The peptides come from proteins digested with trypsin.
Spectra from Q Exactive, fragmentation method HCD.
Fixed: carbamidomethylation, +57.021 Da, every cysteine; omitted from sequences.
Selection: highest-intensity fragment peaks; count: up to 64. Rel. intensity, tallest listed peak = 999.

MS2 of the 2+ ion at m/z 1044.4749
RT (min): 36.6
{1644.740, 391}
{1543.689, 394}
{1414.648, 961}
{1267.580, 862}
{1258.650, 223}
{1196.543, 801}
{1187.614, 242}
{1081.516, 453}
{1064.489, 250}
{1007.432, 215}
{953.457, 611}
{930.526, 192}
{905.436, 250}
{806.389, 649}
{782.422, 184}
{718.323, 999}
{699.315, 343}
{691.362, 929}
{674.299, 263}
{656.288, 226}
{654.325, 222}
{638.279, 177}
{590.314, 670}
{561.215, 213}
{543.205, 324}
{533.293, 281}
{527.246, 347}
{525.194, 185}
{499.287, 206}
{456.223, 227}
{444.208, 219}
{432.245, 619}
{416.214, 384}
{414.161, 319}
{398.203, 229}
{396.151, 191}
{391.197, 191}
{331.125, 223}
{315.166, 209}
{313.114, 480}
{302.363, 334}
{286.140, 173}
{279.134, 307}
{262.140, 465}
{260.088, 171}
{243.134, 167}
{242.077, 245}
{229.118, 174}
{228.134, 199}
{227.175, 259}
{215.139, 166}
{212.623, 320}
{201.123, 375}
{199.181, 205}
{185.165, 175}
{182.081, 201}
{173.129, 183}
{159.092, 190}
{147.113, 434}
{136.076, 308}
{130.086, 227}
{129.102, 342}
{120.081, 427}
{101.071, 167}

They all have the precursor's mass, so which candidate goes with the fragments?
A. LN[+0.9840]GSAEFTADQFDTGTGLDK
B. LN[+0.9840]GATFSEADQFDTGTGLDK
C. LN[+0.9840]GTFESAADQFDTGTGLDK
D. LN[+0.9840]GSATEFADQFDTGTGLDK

The answer is D, LN[+0.9840]GSATEFADQFDTGTGLDK. Looking at matched b and y ions, we get 16 for A, 14 for B, 14 for C and 19 for D.

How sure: very likely
Peak annotations: 101.071 = imm. Q, 120.081 = imm. F, 129.102 = y1-18, 130.086 = y1-17, 147.113 = y1, 201.123 = a2, 229.118 = b2, 242.077 = int. N[+0.9840]GS-18, 260.088 = int. N[+0.9840]GS, 262.140 = y2, 286.140 = b3, 331.125 = int. N[+0.9840]GSA, 416.214 = a5, 432.245 = y4, 444.208 = b5, 527.246 = b6-18, 533.293 = y5, 590.314 = y6, 656.288 = b7-18, 674.299 = b7, 691.362 = y7, 699.315 = y13-17^2, 806.389 = y8, 953.457 = y9, 1007.432 = b10, 1064.489 = y10-17, 1081.516 = y10, 1196.543 = y11, 1267.580 = y12, 1414.648 = y13, 1543.689 = y14, 1644.740 = y15